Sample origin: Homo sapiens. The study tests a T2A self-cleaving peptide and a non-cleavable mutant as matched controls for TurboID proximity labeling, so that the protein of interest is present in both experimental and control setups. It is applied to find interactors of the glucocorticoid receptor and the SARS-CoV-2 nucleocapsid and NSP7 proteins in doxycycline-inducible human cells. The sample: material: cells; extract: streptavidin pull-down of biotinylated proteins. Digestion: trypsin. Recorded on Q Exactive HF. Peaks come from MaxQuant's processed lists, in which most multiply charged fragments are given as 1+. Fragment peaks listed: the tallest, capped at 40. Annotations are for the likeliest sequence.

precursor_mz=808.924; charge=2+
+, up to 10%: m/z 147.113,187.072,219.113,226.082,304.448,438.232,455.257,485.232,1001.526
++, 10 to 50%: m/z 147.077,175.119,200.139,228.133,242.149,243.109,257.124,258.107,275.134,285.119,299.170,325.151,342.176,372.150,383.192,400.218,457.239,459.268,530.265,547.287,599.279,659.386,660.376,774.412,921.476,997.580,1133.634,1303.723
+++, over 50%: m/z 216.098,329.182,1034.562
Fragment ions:
- 147.077: y1
- 200.139: int. NI-CO
- 216.098: b2
- 219.113: int. AF
- 228.133: int. NI
- 242.149: int. LQ
- 243.109: int. QN
- 257.124: y2-H2O
- 258.107: y2-NH3
- 275.134: y2
- 299.170: int. NIA
- 329.182: b3
- 342.176: int. QNV
- 372.150: y3-NH3
- 383.192: b4-NH3
- 400.218: b4
- 455.257: int. LQNV
- 530.265: b5-NH3
- 547.287: b5
- 599.279: y5-NH3
- 660.376: b6
Rank 1: TNIAFLQNVLNNQQ (near certain)
Modifications: none; Elemental formula: C70H113N21O23; Calculated monoisotopic mass: 1615.8318 Da; Explained intensity: 58%; Cleavages seen: 7 of 13; From protein: Pyruvate carboxylase, mitochondrial (PC, P11498); Taxon: Homo sapiens; Observed mass: 1615.833 Da; Residues whose order the peaks leave open: T1-N2, Q7-N12